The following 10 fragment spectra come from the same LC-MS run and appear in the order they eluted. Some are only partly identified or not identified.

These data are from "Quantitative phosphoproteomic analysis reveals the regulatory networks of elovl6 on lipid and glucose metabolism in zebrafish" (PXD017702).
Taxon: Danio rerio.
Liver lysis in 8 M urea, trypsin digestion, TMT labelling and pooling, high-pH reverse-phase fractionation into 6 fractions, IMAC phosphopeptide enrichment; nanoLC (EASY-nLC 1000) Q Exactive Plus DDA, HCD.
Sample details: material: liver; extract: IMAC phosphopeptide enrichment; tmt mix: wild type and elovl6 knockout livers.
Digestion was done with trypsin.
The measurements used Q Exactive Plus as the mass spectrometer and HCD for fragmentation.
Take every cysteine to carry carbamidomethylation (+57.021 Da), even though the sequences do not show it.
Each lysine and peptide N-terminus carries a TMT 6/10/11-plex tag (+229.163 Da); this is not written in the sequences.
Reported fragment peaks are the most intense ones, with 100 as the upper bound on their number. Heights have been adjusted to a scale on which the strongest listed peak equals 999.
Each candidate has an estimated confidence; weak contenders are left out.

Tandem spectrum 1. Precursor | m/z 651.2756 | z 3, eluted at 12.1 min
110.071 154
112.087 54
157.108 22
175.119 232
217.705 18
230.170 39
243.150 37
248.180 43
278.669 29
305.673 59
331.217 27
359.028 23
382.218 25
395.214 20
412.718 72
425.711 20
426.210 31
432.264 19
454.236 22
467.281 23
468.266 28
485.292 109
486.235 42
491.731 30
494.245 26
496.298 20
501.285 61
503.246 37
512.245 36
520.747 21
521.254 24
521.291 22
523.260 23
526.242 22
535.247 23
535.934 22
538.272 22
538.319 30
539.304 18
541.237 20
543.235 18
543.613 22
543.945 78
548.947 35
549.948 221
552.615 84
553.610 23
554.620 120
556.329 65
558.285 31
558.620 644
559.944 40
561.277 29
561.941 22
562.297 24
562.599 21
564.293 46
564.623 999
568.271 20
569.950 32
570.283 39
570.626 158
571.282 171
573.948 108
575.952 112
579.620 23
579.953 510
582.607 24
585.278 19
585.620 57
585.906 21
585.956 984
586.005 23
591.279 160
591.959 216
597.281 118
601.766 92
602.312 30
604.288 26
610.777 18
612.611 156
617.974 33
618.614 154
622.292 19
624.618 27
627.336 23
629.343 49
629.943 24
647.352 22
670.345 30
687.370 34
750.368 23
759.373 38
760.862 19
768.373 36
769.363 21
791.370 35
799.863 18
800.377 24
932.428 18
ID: TTSQS[Phospho]S[Phospho]M[Oxidation]HMAPGRR (prob. 80%) / TTS[Phospho]QSS[Phospho]M[Oxidation]HMAPGRR (prob. 20%)
Peak identities (first sequence): 110.07 [immonium H]; 112.09 [immonium R-NH3]; 157.11 [y1-H2O]; 175.12 [y1]; 230.17 [whole tag]; 243.15 [y4++]; 278.67 [y5++]; 331.22 [b1]; 412.72 [y7++]; 432.26 [b2]; 454.24 [y8-CH4SO++]; 467.28 [y4-H2O]; 468.27 [y4-NH3]; 485.29 [y4]; 486.24 [y8++]; 501.29 [b3-H2O]; 520.75 [y9-H3PO4++]; 539.30 [y5-NH3]; 556.33 [y5]; 618.61 [p-H3PO4+++]; 629.34 [b4-H2O]; 629.94 [p-CH4SO+++]; 647.35 [b4]; 670.35 [y6-NH3]; 687.37 [y6]

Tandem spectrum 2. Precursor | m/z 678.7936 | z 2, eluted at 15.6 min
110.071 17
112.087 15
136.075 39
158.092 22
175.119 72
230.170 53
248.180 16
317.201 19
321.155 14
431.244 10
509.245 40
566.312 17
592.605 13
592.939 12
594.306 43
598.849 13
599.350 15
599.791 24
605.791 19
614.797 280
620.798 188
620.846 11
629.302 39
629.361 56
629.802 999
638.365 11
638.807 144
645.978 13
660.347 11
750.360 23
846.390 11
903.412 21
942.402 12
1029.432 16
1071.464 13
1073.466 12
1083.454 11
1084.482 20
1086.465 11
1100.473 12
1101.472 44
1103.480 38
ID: SGGYSS[Phospho]GGGYR (prob. 65%) / SGGYS[Phospho]SGGGYR (prob. 35%)
Peak identities (first sequence): 112.09 [immonium R-NH3]; 136.08 [immonium Y]; 158.09 [y1-NH3]; 175.12 [y1]; 230.17 [whole tag]; 317.20 [b1]; 321.16 [y2-NH3]; 431.24 [b3]; 509.25 [y5]; 566.31 [a4]; 594.31 [b4]; 629.80 [p-H3PO4++]; 750.36 [b6-H3PO4]; 942.40 [y10-H3PO4]; 1084.48 [b10-H3PO4]

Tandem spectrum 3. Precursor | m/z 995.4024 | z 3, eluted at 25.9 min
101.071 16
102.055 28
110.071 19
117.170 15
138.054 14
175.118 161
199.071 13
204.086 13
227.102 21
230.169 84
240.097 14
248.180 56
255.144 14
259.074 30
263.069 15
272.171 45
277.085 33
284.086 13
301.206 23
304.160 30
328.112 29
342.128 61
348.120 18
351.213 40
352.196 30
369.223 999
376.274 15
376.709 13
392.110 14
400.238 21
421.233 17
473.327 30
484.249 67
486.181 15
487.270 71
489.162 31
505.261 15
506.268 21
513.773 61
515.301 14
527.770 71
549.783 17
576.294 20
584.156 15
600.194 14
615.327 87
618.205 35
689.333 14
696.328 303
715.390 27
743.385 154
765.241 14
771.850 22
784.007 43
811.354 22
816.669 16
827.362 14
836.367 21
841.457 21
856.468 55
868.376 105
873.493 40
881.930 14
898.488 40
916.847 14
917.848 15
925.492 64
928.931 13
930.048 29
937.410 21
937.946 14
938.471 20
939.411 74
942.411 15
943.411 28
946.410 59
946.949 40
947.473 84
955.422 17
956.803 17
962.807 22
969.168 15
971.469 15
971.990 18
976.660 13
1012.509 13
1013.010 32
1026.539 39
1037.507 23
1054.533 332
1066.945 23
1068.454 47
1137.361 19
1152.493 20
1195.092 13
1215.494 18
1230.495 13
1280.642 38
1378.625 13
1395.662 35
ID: AGEQQLS[Phospho]EPEDM[Oxidation]EM[Oxidation]EAGDPDDPPR (prob. 99%)
Peak identities: 101.07 [immonium Q]; 102.06 [immonium E]; 175.12 [y1]; 227.10 [int(EP)]; 230.17 [whole tag]; 255.14 [y2-NH3]; 259.07 [int(M[Oxidation]E-H2O)]; 263.07 [int(DM[Oxidation])]; 272.17 [y2]; 277.09 [int(M[Oxidation]E)]; 301.21 [b1]; 328.11 [int(DPD)]; 342.13 [int(PED)]; 348.12 [int(M[Oxidation]EA)]; 351.21 [y3-H2O]; 352.20 [y3-NH3]; 369.22 [y3]; 392.11 [int(EDM[Oxidation])]; 484.25 [y4]; 487.27 [b3]; 489.16 [int(PEDM[Oxidation])]; 615.33 [b4]; 618.21 [int(PEDM[Oxidation]E)]; 696.33 [y6]; 715.39 [a5]; 743.39 [b5]; 765.24 [int(PEDM[Oxidation]EM[Oxidation])]; 811.35 [y7]; 856.47 [b6]; 868.38 [y8]; 916.85 [y16++]; 925.49 [b7-H3PO4]; 939.41 [y9]; 1054.53 [b8-H3PO4]; 1068.45 [y10]; 1215.49 [y11]; 1395.66 [b11-H3PO4]

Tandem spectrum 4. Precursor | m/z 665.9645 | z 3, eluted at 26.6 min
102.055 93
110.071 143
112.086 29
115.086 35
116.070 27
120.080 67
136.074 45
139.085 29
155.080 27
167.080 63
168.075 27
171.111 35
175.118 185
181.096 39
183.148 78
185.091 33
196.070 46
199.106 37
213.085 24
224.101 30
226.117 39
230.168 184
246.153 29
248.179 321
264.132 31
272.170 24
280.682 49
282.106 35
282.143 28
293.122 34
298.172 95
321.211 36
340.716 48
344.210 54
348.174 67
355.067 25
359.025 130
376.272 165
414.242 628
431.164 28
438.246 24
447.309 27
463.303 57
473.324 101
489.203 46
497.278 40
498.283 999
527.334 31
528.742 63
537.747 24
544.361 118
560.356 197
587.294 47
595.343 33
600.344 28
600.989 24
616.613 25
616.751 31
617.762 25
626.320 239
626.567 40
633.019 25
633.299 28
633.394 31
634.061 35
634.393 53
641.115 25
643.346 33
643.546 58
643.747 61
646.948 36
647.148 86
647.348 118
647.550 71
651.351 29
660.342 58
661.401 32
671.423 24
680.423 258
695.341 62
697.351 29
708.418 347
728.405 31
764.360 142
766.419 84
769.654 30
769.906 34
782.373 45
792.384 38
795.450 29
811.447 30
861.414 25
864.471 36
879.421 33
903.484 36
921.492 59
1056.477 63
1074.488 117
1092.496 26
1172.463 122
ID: GGPGPISS[Phospho]GPSS[Phospho]PDPAAR (prob. 90%) / GGPGPIS[Phospho]SGPSS[Phospho]PDPAAR (prob. 5%)
Peak identities (first sequence): 112.09 [immonium R-NH3]; 175.12 [y1]; 230.17 [whole tag]; 246.15 [y2]; 298.17 [int(PIS)]; 344.21 [b2]; 348.17 [y7-H3PO4++]; 414.24 [y4]; 489.20 [y9++]; 498.28 [b4]; 626.32 [y6]; 633.30 [p-H3PO4+++]; 680.42 [a6]; 695.34 [y7-H3PO4]; 708.42 [b6]; 782.37 [y8-H3PO4]; 795.45 [b7]; 864.47 [b8-H3PO4]; 879.42 [y9-H3PO4]; 921.49 [b9-H3PO4]

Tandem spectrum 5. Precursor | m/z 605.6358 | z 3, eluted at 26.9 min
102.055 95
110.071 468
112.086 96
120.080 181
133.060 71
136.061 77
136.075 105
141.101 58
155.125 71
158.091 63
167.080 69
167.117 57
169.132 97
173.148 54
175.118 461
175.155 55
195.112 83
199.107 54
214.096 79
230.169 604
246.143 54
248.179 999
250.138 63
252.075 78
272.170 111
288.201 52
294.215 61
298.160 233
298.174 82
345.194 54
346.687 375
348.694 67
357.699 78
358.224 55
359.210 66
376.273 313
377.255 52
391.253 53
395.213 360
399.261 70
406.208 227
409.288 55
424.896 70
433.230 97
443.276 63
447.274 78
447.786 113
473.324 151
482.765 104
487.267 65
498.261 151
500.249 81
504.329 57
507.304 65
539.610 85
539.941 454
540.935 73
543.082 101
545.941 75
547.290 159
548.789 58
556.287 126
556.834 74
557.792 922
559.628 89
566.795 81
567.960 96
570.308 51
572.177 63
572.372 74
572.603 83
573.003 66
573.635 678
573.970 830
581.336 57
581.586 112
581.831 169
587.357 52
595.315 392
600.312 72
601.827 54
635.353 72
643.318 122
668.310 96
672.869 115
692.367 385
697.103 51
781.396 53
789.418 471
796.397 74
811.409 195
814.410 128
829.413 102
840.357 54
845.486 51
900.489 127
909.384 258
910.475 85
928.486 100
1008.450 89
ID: QES[Phospho]SVSVPPPPPER (prob. 85%) / QESS[Phospho]VSVPPPPPER (prob. 10%)
Peak identities (first sequence): 102.06 [immonium E]; 112.09 [immonium R-NH3]; 158.09 [y1-NH3]; 175.12 [y1]; 230.17 [whole tag]; 298.16 [y5++]; 346.69 [y6++]; 358.22 [b1]; 395.21 [y7++]; 487.27 [b2]; 498.26 [y4]; 556.29 [b3-H3PO4]; 595.32 [y5]; 643.32 [b4-H3PO4]; 692.37 [y6]; 789.42 [y7]; 829.41 [b6-H3PO4]; 840.36 [b5]; 909.38 [b6-H2O]; 928.49 [b7-H3PO4]; 1008.45 [b7-H2O]

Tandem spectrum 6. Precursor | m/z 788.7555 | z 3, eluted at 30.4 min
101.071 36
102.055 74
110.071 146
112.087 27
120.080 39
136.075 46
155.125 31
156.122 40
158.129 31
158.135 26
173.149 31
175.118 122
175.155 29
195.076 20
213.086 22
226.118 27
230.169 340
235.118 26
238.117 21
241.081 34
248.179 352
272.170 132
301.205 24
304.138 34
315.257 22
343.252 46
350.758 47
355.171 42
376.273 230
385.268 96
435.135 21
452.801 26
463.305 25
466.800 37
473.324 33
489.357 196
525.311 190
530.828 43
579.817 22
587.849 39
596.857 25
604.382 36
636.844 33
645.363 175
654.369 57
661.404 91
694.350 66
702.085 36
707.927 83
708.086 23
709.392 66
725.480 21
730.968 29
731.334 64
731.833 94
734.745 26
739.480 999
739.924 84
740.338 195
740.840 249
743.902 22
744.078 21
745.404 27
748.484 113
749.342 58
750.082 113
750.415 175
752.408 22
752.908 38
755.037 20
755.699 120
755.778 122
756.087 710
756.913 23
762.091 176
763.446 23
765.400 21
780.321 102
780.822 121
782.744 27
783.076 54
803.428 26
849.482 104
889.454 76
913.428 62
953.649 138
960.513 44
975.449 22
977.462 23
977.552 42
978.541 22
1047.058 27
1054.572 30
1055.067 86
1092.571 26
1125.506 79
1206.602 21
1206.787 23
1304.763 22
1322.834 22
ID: LKS[Phospho]YQNDQSTGDIK (prob. 99%)
Peak identities: 101.07 [immonium Q]; 136.08 [immonium Y]; 230.17 [whole tag]; 315.26 [a1]; 343.25 [b1]; 350.76 [b2++]; 376.27 [y1]; 385.27 [b3-H3PO4++]; 466.80 [b4-H3PO4++]; 489.36 [y2]; 530.83 [b5-H3PO4++]; 579.82 [b5++]; 587.85 [b6-H3PO4++]; 604.38 [y3]; 636.84 [b6++]; 645.36 [b7-H3PO4++]; 661.40 [y4]; 694.35 [b7++]; 709.39 [b8-H3PO4++]; 752.91 [b9-H3PO4++]; 756.09 [p-H3PO4+++]; 782.74 [p-H2O+++]; 783.08 [p-NH3+++]; 803.43 [b10-H3PO4++]; 849.48 [y6]; 889.45 [b12-H3PO4++]; 960.51 [y7-NH3]; 1092.57 [y8]; 1206.60 [y9]

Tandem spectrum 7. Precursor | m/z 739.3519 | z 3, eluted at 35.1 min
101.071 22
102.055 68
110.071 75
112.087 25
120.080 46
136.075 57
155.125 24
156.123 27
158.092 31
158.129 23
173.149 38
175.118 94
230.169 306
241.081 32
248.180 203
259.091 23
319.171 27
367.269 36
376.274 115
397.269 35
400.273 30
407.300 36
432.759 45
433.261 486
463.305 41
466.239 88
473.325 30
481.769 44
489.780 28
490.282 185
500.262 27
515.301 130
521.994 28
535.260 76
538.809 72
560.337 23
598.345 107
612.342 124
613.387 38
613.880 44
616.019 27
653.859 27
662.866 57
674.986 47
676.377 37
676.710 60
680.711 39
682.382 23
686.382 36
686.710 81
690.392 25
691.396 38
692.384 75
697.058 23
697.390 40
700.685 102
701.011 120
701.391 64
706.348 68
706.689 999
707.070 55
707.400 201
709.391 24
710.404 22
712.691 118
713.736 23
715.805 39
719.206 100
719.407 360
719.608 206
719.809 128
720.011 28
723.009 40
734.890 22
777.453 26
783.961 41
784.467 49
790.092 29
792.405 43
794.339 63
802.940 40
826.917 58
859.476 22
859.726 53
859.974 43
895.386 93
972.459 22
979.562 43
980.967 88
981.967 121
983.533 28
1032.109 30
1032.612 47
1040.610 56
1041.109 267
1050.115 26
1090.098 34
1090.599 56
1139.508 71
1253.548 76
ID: YKDNPFTSGDS[Phospho]FGSR (prob. 98%)
Peak identities: 112.09 [immonium R-NH3]; 120.08 [immonium F]; 136.08 [immonium Y]; 158.09 [y1-NH3]; 175.12 [y1]; 230.17 [whole tag]; 319.17 [y3]; 433.26 [b3++]; 466.24 [y4]; 481.77 [b4-NH3++]; 490.28 [b4++]; 535.26 [y5-H3PO4]; 538.81 [b5++]; 612.34 [b6++]; 653.86 [b7-H2O++]; 662.87 [b7++]; 706.69 [p-H3PO4+++]; 734.89 [b9++]; 792.41 [b10++]; 794.34 [y8-H3PO4]; 826.92 [b11-H3PO4++]; 895.39 [y9-H3PO4]; 979.56 [b4]; 1139.51 [y11-H3PO4]; 1253.55 [y12-H3PO4]

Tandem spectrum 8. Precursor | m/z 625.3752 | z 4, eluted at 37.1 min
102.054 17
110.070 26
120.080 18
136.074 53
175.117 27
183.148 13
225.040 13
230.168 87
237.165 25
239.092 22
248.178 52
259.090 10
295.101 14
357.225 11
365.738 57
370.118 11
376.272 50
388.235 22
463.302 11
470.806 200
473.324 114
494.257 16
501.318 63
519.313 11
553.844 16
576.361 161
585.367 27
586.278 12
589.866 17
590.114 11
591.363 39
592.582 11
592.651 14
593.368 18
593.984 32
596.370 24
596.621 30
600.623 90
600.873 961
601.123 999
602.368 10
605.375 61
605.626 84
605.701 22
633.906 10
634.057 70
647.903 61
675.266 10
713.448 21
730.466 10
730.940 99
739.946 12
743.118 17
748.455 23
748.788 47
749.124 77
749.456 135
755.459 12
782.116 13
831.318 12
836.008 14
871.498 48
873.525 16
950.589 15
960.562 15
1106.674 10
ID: SALPPKELPS[Phospho]PLPTKR (prob. 90%)
Peak identities: 102.05 [immonium E]; 175.12 [y1]; 230.17 [whole tag]; 357.23 [y4-NH3++]; 365.74 [y4++]; 388.24 [b2]; 470.81 [y6++]; 473.32 [a3]; 501.32 [b3]; 553.84 [y8-H3PO4++]; 591.36 [b7++]; 600.87 [p-H3PO4++++]; 601.12 [p-H3PO4++++ M+1]; 647.90 [b8++]; 713.45 [y4-NH3]; 730.47 [y4]; 730.94 [b10-H3PO4++]; 836.01 [b12-H3PO4++]; 950.59 [y13-H3PO4++]; 1106.67 [y8-H3PO4]

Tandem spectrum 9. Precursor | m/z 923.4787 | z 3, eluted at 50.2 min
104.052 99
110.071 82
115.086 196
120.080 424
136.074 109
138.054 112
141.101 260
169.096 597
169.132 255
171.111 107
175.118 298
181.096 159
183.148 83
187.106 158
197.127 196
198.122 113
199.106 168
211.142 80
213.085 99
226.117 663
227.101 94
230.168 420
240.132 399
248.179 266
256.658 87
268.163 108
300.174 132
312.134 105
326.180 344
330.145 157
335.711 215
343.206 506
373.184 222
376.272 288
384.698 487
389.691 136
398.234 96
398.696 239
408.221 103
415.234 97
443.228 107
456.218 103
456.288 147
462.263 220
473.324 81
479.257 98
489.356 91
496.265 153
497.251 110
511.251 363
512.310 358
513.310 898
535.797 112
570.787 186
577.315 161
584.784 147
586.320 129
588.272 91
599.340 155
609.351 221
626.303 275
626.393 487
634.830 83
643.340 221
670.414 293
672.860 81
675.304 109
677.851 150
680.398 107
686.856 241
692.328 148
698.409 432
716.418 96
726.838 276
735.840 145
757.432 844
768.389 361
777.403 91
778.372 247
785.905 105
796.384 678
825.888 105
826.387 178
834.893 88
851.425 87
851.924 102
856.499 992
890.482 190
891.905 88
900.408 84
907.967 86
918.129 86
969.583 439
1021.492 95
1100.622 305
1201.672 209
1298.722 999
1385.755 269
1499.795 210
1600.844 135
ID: RGS[Phospho]SVPQFTNSPTMIVMIGLPAR (prob. 95%)
Peak identities: 104.05 [immonium M]; 120.08 [immonium F]; 141.10 [int(PA-CO)]; 169.10 [int(PA)]; 169.13 [int(VP-CO)]; 171.11 [int(IG)]; 175.12 [y1]; 181.10 [int(PT-H2O)]; 183.15 [int(LP-CO)]; 187.11 [int(SV)]; 197.13 [int(VP)]; 198.12 [int(PQ-CO)]; 199.11 [int(PT)]; 211.14 [int(LP)]; 226.12 [int(PQ)]; 230.17 [whole tag]; 256.66 [b3-H3PO4++]; 268.16 [int(GLP)]; 300.17 [b4-H3PO4++]; 312.13 [int(PTM-H2O)]; 326.18 [y3-NH3]; 330.15 [int(PTM)]; 343.21 [y3]; 373.18 [int(PQF)]; 389.69 [b5-H2O++]; 398.23 [b6-H3PO4++]; 398.70 [b5++]; 415.23 [int(MIGL)]; 443.23 [int(PTMI)]; 456.29 [y4]; 462.26 [b7-H3PO4++]; 511.25 [b7++]; 512.31 [b3-H3PO4]; 513.31 [y5]; 535.80 [b8-H3PO4++]; 584.78 [b8++]; 586.32 [b9-H3PO4++]; 588.27 [int(PQFTN)]; 599.34 [b4-H3PO4]; 626.30 [b9-H2O++]; 626.39 [y6]; 643.34 [b10-H3PO4++]; 675.30 [int(PQFTNS)]; 686.86 [b11-H3PO4++]; 692.33 [b10++]; 698.41 [b5-H3PO4]; 726.84 [b11-H2O++]; 735.84 [b11++]; 757.43 [y7]; 768.39 [a5]; 778.37 [b5-H2O]; 785.91 [b13-H3PO4++]; 796.38 [b5]; 825.89 [b13-H2O++]; 826.39 [b13-NH3++]; 834.89 [b13++]; 851.43 [b14-H3PO4++]; 851.92 [b14-H3PO4++ M+1]; 856.50 [y8]; 891.91 [b14-NH3++]; 900.41 [b14++]; 907.97 [b15-H3PO4++]; 969.58 [y9]; 1021.49 [b7]; 1100.62 [y10]; 1201.67 [y11]; 1298.72 [y12]; 1385.76 [y13]; 1499.80 [y14]; 1600.84 [y15]

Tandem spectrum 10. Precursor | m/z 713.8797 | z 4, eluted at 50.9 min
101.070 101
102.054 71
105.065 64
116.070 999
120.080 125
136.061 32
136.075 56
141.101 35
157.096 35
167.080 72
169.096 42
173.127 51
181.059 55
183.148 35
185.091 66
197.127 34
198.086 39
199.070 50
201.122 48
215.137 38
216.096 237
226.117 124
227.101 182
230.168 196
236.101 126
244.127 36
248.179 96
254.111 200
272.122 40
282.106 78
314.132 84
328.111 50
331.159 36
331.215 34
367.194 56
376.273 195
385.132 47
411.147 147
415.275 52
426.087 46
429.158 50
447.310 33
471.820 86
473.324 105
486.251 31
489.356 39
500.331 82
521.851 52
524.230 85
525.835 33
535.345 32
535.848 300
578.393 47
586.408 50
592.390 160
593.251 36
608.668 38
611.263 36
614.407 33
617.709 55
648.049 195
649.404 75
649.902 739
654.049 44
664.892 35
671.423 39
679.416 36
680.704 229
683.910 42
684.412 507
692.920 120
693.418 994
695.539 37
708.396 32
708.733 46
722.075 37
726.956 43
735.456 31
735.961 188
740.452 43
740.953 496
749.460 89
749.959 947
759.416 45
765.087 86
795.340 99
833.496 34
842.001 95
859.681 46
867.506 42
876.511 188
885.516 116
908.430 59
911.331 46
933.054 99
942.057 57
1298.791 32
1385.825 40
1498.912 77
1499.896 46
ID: LKEIGALDSLPSSLTS[Phospho]EEISQP (prob. 45%) / LKEIGALDSLPSS[Phospho]LTSEEISQP (prob. 25%) / LKEIGALDSLPSSLT[Phospho]SEEISQP (prob. 20%)
Peak identities (first sequence): 101.07 [immonium Q]; 102.05 [immonium E]; 116.07 [y1]; 157.10 [int(PS-CO)]; 167.08 [int(PS-H2O)]; 173.13 [int(SL-CO)]; 185.09 [int(PS)]; 197.13 [int(LT-H2O)]; 198.09 [int(SQ-H2O)]; 201.12 [int(SL)]; 215.14 [int(LT)]; 216.10 [int(SQ)]; 226.12 [y2-H2O]; 227.10 [y2-NH3]; 230.17 [whole tag]; 244.13 [y2]; 254.11 [int(PSS-H2O)]; 272.12 [int(PSS)]; 314.13 [y3-NH3]; 331.16 [y3]; 415.28 [b3++]; 426.09 [int(S[Phospho]EE)]; 471.82 [b4++]; 486.25 [int(PSSLT)]; 500.33 [b5++]; 535.85 [b6++]; 592.39 [b7++]; 649.90 [b8++]; 684.41 [b9-H2O++]; 693.42 [b9++]; 740.95 [b10-H2O++]; 749.96 [b10++]; 833.50 [b12-NH3++]; 842.00 [b12++]; 876.51 [b13-H2O++]; 885.52 [b13++]; 933.05 [b14-H2O++]; 942.06 [b14++]; 1298.79 [b8]; 1385.83 [b9]; 1498.91 [b10]